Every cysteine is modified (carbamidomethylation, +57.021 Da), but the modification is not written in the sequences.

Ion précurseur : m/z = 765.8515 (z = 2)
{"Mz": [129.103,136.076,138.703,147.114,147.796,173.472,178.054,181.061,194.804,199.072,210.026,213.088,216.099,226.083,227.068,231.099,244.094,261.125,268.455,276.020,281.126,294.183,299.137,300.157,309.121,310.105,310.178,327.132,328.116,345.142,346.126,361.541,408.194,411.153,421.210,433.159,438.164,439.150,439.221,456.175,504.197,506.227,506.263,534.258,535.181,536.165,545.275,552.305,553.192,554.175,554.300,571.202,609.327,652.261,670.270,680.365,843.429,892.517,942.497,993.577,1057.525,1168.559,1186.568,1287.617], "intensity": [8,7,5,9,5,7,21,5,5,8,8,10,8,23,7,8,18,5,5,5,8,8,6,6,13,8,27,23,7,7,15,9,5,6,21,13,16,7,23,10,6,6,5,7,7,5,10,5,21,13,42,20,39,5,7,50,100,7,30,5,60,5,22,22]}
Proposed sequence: ENTEDVYAGIEYK
Confidence: firm
Modified residues: none
Cleavages seen: 11 of 12
Protein: Isocitrate dehydrogenase [NADP] (icdA, Q1Q2X7)
Taxon: Kuenenia stuttgartiensis
Peak labels:
ion	m/z
y1+	147.114
y2+	310.178
y3+	439.221
y4+	552.305
y5+	609.327
y6+	680.365
y7+	843.429
y8+	942.497
y9+	1057.525
y10+	1186.568
y11+	1287.617
b2+	244.094
b3+	345.142
y1-H2O+	129.103
y3-H2O+	421.210
y10-H2O+	1168.559
b2-H2O+	226.083
b2-NH3+	227.068
b3-H2O+	327.132
b3-NH3+	328.116
b4-H2O+	456.175
b5-H2O+	571.202
b6-H2O+	670.270
a2+	216.099
int(TE-H2O)	213.088
int(TE)	231.099
int(GIE)	300.157
int(TED)	346.126
Imm-Y	136.076

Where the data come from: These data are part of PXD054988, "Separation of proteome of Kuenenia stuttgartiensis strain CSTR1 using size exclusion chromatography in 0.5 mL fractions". Sample: Candidatus Kuenenia stuttgartensis. Recorded for this sample: run type: fraction series; strain: CSTR1; material: cell extract; extract: size exclusion fraction F4 (0.5 mL); fraction: F4. Digest: trypsin. Instrument: Orbitrap Fusion; fragmentation: HCD.